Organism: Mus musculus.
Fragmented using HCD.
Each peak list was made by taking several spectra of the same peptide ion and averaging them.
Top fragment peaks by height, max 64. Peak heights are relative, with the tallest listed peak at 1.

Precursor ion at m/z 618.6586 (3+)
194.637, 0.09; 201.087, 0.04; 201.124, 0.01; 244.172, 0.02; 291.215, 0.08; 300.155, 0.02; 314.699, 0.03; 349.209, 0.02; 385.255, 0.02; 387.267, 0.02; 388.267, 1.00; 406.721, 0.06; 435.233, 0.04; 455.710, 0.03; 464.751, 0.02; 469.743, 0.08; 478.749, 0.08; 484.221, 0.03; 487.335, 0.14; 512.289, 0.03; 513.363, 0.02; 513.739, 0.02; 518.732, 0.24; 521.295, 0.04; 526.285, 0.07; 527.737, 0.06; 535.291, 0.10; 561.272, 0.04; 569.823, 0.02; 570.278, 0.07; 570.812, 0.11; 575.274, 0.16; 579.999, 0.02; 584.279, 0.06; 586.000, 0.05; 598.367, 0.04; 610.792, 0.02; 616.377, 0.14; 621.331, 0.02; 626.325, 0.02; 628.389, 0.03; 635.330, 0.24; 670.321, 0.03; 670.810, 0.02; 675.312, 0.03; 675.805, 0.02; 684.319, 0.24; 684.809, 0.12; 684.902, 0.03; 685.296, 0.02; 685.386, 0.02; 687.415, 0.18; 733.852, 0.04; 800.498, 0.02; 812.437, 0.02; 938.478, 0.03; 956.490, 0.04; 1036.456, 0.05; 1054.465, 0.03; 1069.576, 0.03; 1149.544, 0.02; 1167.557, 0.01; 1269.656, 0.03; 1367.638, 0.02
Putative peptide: (itraq4)-RLVDS(ph)DGSLAEVPK(itraq4) (0.99)
Chemical formula: C71[13C]6H133N20[15N]2O28P | Theoretical neutral mass: 1852.9539 Da | Intensity explained: 86% | Bond coverage: 10 of 13 | Protein match: Metalloreductase STEAP3 (Steap3, Q8CI59) | Location: 13-26 | Protein's organism: Mus musculus | Residues whose order the peaks leave open: R1-V3, S5-D6
Fragment matches: 194.637 [y2²⁺], 201.087 [int(AE)], 201.124 [int(SL)], 244.172 [y3²⁺], 291.215 [y1], 300.155 [int(AEV)], 314.699 [b4²⁺], 349.209 [b5-H3PO4²⁺], 388.267 [y2], 406.721 [b6-H3PO4²⁺], 435.233 [b7-H3PO4²⁺], 455.710 [b6²⁺], 478.749 [b8-H3PO4²⁺], 484.221 [b7²⁺], 487.335 [y3], 513.363 [b3], 518.732 [b8-H2O²⁺], 527.737 [b8²⁺], 535.291 [b9-H3PO4²⁺], 570.812 [b10-H3PO4²⁺], 575.274 [b9-H2O²⁺], 584.279 [b9²⁺], 586.000 [parent-H3PO4³⁺], 598.367 [y4-H2O], 610.792 [b10-H2O²⁺], 616.377 [y4], 628.389 [b4], 635.330 [b11-H3PO4²⁺], 675.312 [b11-H2O²⁺], 675.805 [b11-NH3²⁺], 684.319 [b11²⁺], 684.809 [b11²⁺ 13C], 687.415 [y5], 733.852 [b12²⁺], 800.498 [y6], 812.437 [b6-H3PO4], 956.490 [b8-H3PO4], 1036.456 [b8-H2O], 1054.465 [b8], 1069.576 [b9-H3PO4], 1149.544 [b9-H2O], 1167.557 [b9], 1269.656 [b11-H3PO4], 1367.638 [b11]